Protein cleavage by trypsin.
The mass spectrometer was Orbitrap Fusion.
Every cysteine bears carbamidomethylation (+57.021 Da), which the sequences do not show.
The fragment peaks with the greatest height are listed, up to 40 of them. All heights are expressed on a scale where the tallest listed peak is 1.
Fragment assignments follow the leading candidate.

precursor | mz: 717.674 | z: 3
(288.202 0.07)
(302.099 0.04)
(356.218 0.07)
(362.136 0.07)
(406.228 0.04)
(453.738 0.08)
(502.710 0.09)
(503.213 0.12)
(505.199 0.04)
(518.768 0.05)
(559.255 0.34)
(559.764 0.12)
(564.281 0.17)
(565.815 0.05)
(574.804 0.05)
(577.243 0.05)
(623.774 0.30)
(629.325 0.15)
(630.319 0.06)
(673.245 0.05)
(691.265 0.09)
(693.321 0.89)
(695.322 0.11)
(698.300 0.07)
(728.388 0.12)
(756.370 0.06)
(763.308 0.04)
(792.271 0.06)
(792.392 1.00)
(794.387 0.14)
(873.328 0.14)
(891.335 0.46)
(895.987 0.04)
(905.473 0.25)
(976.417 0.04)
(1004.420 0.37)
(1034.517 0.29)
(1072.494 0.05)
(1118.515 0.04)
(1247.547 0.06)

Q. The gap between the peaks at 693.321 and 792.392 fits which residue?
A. The peaks are 99.071 apart, matching valine (V) with residue mass 99.068.

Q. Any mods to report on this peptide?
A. Yes. Modification entry: oxidation on M3 and oxidation on M15.

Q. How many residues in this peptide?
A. A total of 18 residues.

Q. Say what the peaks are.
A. 288.20 y2; 302.10 int. DDA; 356.22 int. ELL; 362.14 b3; 564.28 y4; 629.33 y5-CH4SO; 673.25 b6-H2O; 691.27 b6; 693.32 y5; 698.30 b7-CH4SO; 728.39 y6-CH4SO; 792.39 y6; 873.33 b8-H2O; 891.34 b8; 905.47 y7; 1004.42 b9; 1034.52 y8

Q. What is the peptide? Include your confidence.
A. VDM(ox)VDDAELLELVEM(ox)EIR (prob. 99%)

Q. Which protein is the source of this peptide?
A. Elongation factor Tu (tuf, A0A2D0AI04, Flavobacterium columnare), residues 138 to 155; the same sequence is also encoded elsewhere (other genes: 4).

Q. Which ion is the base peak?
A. m/z 792.392 = y6; the last 6 residues (VEMEIR), charge 1+.

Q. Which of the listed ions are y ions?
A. y2, y4, y5, y6, y7 and y8.

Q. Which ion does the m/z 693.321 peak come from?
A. The peak at m/z 693.321 is y5: the last 5 residues (EMEIR), charge 1+.